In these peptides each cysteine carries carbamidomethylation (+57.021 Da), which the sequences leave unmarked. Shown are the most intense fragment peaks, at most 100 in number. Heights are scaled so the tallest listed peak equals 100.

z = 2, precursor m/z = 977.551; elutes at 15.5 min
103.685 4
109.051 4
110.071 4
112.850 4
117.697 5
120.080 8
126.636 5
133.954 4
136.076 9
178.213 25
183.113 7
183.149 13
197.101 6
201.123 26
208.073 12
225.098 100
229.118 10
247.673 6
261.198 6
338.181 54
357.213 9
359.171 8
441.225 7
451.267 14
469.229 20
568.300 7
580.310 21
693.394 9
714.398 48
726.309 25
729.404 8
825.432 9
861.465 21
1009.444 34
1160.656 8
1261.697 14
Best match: SHILELTSVIFPIEEVK, 0.99
Molecular formula: C91H148N20O27
Calculated monoisotopic mass: 1953.0823 Da
Cleavages seen: 8 of 16
Order not shown by the fragments: S1-H2, S8-I10, P12-K17
Peaks accounted for: 110.071 is Imm-H; 120.080 is Imm-F; 197.101 is a2; 201.123 is int. EV-CO; 225.098 is b2; 229.118 is int. EV; 338.181 is b3; 357.213 is y3-H2O; 451.267 is b4; 469.229 is int. PIEE; 568.300 is int. PIEEV; 580.310 is b5; 693.394 is b6; 714.398 is y6; 861.465 is y7; 1160.656 is y10; 1261.697 is y11

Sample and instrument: Cell lysates digested, peptides fractionated into many fractions (possibly stable isotope labelled), analysed by LC-MS/MS on an Orbitrap Fusion Lumos; reanalysed with MaxQuant. Experimental condition: material: cells. The proteins had been digested by trypsin. The peptides were measured on Orbitrap Fusion Lumos.